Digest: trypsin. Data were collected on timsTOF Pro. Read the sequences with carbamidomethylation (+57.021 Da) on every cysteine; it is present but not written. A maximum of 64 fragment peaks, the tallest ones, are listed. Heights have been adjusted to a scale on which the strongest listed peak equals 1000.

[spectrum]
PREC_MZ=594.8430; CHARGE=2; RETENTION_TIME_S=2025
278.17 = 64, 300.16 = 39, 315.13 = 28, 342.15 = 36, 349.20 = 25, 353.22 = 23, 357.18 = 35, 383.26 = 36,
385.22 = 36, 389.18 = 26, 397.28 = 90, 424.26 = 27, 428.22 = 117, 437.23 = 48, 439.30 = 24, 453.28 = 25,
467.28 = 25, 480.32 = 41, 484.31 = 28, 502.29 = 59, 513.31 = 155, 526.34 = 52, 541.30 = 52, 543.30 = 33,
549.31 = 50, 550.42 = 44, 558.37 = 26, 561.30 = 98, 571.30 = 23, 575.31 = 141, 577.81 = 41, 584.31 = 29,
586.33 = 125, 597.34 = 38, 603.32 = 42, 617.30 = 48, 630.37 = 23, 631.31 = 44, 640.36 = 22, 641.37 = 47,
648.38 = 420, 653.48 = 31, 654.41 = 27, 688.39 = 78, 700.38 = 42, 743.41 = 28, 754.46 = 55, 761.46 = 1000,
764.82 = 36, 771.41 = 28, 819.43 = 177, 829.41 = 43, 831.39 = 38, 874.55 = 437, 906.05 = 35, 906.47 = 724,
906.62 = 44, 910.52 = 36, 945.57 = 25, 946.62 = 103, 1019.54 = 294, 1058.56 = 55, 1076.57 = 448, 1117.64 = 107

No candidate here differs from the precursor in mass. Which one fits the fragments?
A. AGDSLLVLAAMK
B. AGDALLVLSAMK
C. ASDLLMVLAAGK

B (AGDALLVLSAMK). In terms of matched b and y ions, the counts are 2 for A, 10 for B and 3 for C.

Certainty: 0.99
Annotation:
y_7	761.46
y_8	874.55
y_6	648.38
a_6	513.31
p-NH3²⁺	586.33
b_5	428.22
y_11	1117.64
int(ALLV)	397.28
b_6	541.30
y_5	549.31
int(DAL)	300.16
int(GDAL)	357.18
b_4	315.13
y_3	349.20
y_9	945.57
y_6-H2O	630.37
b_7	640.36
Further peaks fit a co-eluting peptide: IGLSMILDAEK, 2+, precursor 595.33. Ions: y_6 688.39, y_7 819.43, y_8 906.47, y_10 1076.57